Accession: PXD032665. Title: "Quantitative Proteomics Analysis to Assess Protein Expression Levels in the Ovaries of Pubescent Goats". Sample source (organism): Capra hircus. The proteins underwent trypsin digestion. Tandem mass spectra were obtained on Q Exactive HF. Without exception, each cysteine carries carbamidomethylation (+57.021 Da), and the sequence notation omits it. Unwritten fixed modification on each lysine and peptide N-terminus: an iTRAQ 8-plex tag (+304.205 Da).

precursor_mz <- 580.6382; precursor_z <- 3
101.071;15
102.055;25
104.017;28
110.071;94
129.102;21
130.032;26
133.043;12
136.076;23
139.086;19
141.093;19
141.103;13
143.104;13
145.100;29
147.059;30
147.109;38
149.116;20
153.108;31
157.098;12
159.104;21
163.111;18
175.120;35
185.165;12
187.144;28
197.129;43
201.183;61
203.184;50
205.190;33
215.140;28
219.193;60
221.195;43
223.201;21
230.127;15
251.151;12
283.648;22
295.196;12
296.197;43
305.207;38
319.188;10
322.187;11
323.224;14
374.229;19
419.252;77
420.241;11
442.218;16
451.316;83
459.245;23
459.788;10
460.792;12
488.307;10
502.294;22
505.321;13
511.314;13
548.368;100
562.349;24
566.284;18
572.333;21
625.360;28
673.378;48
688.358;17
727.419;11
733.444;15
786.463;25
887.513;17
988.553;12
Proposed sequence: NM[Oxidation]ADTTLTLHFR
Match confidence: 99%
Precursor error: -2.9 ppm
Backbone bonds with an ion: 10 of 11
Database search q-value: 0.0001
Residues the ladder does not order: A3-D4
Identified fragments: 175.120 [y1], 322.187 [y2], 459.245 [y3], 230.127 [y3++], 572.333 [y4], 673.378 [y5], 786.463 [y6], 887.513 [y7], 988.553 [y8], 419.252 [b1], 566.284 [b2], 442.218 [y3-NH3], 502.294 [b2-CH4SO], 688.358 [b4-CH4SO], 110.071 [imm H]